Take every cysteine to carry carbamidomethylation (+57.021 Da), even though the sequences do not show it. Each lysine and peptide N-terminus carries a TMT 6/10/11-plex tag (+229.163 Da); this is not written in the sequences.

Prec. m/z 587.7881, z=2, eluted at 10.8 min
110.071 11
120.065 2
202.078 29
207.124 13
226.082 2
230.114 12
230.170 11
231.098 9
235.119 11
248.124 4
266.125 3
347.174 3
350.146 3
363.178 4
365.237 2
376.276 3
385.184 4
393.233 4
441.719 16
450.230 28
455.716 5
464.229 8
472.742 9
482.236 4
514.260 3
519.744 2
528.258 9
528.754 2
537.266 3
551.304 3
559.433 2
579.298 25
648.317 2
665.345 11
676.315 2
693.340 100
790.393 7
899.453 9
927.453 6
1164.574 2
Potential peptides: {"YGENPHQT": "99%"}
Modified residues: only the fixed ones
Chemical formula: C48[13C]4H76N13[15N]O17
Theoretical neutral mass: 1173.5617 Da
Mass error: -0.1 ppm
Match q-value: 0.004
Residues whose order the peaks leave open: G2-E3
Interpreted peaks:
110.071 11 H immonium
120.065 2 y_1
202.078 29 ?
207.124 13 internal-PH-28
226.082 2 ?
230.114 12 y_2-18
230.170 11 whole tag
231.098 9 y_2-17
235.119 11 internal-PH
248.124 4 y_2
266.125 3 internal-HQ
347.174 3 ?
350.146 3 ?
363.178 4 internal-PHQ
365.237 2 a_1
376.276 3 ?
385.184 4 y_3
393.233 4 b_1
441.719 16 ?
450.230 28 ?
455.716 5 b_6-17^2
464.229 8 b_6^2
472.742 9 ?
482.236 4 y_4
514.260 3 ?
519.744 2 b_7-17^2
528.258 9 b_7^2
528.754 2 ?
537.266 3 ?
551.304 3 a_3
559.433 2 ?
579.298 25 b_3
648.317 2 ?
665.345 11 a_4
676.315 2 b_4-17
693.340 100 b_4
790.393 7 b_5
899.453 9 a_6
927.453 6 b_6
1164.574 2 ?

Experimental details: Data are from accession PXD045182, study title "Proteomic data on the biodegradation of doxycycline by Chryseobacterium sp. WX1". Organism of origin: Chryseobacterium sp. P567. Sample conditions: strain: WX1; material: cells; time: 24 h; medium: doxycycline degradation medium. The protease here was trypsin. Instrument: Orbitrap Exploris 480, HCD.